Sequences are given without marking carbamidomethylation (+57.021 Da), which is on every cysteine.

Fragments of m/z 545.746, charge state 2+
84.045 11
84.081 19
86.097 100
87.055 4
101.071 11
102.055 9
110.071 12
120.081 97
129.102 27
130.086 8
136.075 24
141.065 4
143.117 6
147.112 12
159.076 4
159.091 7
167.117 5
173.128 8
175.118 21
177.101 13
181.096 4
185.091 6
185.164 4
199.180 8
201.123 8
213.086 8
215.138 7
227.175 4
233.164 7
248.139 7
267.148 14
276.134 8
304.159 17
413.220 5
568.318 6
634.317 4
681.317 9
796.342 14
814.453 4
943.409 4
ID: FFDYVDER - confident
Calculated monoisotopic mass: 1089.4767 Da | Intensity explained: 40% | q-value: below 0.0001 | Protein: Uncharacterized protein (PTTT1_LOCUS25976, A0A8J9SAD9) | Position in protein: 9-16 | Protein's organism: Phaeodactylum tricornutum | Residues the ladder does not order: Y4-D6
Explained peaks: [(175.118, "y_1"), (304.159, "y_2"), (681.317, "y_5"), (796.342, "y_6"), (943.409, "y_7"), (267.148, "a_2"), (84.045, "imm. E-H2O"), (102.055, "imm. E"), (120.081, "imm. F"), (136.075, "imm. Y")]

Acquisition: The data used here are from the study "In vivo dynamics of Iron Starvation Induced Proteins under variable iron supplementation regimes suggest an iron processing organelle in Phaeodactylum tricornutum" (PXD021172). Origin (species): Phaeodactylum tricornutum. The sample: material: cells. Protein digestion was performed with trypsin. Note that the instrument was Q Exactive Plus.